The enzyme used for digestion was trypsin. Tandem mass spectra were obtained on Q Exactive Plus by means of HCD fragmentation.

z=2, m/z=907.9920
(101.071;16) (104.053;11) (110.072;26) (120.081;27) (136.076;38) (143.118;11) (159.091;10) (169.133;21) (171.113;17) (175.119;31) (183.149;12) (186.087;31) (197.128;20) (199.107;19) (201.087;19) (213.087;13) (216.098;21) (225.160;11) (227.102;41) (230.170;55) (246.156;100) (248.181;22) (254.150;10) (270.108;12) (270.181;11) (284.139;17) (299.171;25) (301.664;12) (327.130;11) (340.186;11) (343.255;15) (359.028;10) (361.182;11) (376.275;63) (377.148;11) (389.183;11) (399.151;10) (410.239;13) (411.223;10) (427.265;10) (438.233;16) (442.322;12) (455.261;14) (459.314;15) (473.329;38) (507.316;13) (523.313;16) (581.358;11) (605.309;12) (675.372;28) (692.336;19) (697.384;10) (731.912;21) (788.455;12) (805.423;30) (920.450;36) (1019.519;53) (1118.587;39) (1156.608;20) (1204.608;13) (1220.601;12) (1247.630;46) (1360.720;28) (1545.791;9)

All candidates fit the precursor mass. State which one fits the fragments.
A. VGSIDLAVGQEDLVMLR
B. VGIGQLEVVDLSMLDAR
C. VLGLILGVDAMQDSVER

Answer B: VGIGQLEVVDLSMLDAR.

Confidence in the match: 0.99
Peaks accounted for:
101.071,Imm-Q
104.053,Imm-M
175.119,y1
246.156,y2
270.181,b3
299.171,int(IGQ)
361.182,y3
427.265,a5
438.233,b5-NH3
455.261,b5
605.309,y5
692.336,y6
697.384,b7
805.423,y7
920.450,y8
1019.519,y9
1118.587,y10
1247.630,y11
1360.720,y12
1545.791,y14